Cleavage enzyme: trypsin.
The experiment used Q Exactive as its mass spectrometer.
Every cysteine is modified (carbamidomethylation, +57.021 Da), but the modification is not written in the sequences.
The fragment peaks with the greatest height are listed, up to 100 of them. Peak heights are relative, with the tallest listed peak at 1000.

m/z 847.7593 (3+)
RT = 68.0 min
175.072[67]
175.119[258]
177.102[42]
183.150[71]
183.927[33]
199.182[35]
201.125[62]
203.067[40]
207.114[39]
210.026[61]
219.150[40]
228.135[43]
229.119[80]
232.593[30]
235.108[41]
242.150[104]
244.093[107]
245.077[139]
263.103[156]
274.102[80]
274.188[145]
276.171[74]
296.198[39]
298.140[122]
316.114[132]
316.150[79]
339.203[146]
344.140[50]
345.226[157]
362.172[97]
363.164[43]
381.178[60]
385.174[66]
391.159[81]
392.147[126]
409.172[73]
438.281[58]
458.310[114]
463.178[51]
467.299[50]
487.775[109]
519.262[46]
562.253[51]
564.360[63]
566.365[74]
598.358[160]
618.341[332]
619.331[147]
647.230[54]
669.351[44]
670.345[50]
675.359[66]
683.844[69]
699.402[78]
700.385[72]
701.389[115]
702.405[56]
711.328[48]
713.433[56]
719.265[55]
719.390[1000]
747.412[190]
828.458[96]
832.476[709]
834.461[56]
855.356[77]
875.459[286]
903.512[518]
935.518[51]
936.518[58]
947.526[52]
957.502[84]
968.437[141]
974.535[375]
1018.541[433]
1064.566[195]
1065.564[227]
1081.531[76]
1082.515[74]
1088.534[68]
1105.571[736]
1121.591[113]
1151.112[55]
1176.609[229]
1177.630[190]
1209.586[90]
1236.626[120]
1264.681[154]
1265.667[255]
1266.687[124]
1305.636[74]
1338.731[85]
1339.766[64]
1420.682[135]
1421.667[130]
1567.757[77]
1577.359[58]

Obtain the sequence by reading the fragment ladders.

In neutral form, the 3+ precursor at m/z 847.7593 has a mass of 2540.256 Da.

y series from the C-terminal end, starting value H2O + H+ (19.018):
y1 175.119: +156.101 = R
y2 274.188: +99.069 = V
y3 345.226: +71.038 = A
y4 458.310: +113.084 = L/I
y5 618.341: +160.031 = C(+57.02)
y6 719.390: +101.049 = T
y7 832.476: +113.086 = L/I
y8 903.512: +71.036 = A
y9 1018.541: +115.029 = D
y10 1105.571: +87.030 = S
y11 1176.609: +71.038 = A
y13 1420.682: +244.073 = a mass that would fit D + E, or M(+15.99) + P
y14 1567.757: +147.075 = F
How far from the last y ion to MH+? 973.51 = a stretch that the mass alone does not identify

b ladder, starting at 1.007 for a proton, read from the N-terminus:
b2 175.072: +174.065 = maybe S + S
b4 409.172: +234.100 = a mass that would fit A + Y, or F + S, or H + P
b(n) 747.412: +338.240 = a stretch that the mass alone does not identify
b(n) 875.459: +128.047 = Q
b(n) 974.535: +99.076 = V
b(n) 1121.591: +147.056 = F
b(n) 1236.626: +115.035 = D

Given the precursor mass, the b ion at 1236.626 and the y ion at 1176.609 break bonds that are 129.04 apart: E

Result: (174.065 Da)(234.100 Da)(338.240 Da)QVFDEASDALTCLAVR, incomplete where a mass is shown. L = Leu or Ile.

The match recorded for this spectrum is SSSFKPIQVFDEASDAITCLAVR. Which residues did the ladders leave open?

174.065 Da is SS, whose residues add up to 174.064.
234.100 Da is SF, whose residues add up to 234.100.
338.240 Da is KPI, whose residues add up to 338.232.
Its calculated mass is 2540.258 Da, and the precursor gives 2540.256.

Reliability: 0.99
Fragment assignments: 175.07 [b2], 175.12 [y1], 203.07 [internal SD], 207.11 [internal SF-CO], 228.14 [internal QV], 235.11 [internal SF], 242.15 [internal IQ], 244.09 [b3-H2O], 245.08 [internal DE], 263.10 [internal FD], 274.10 [internal ASD], 274.19 [y2], 276.17 [internal FK], 316.11 [internal DEA], 339.20 [internal PIQ], 345.23 [y3], 362.17 [internal VFD], 381.18 [a4], 391.16 [b4-H2O], 392.15 [internal FDE], 409.17 [b4], 458.31 [y4], 467.30 [internal KPIQ], 487.78 [b9²⁺], 519.26 [b5-H2O], 618.34 [y5], 719.39 [y6], 747.41 [b7], 832.48 [y7], 875.46 [b8], 903.51 [y8], 957.50 [b9-NH3], 974.54 [b9], 1018.54 [y9], 1088.53 [y10-NH3], 1105.57 [y10], 1121.59 [b10], 1176.61 [y11], 1236.63 [b11], 1420.68 [y13], 1567.76 [y14]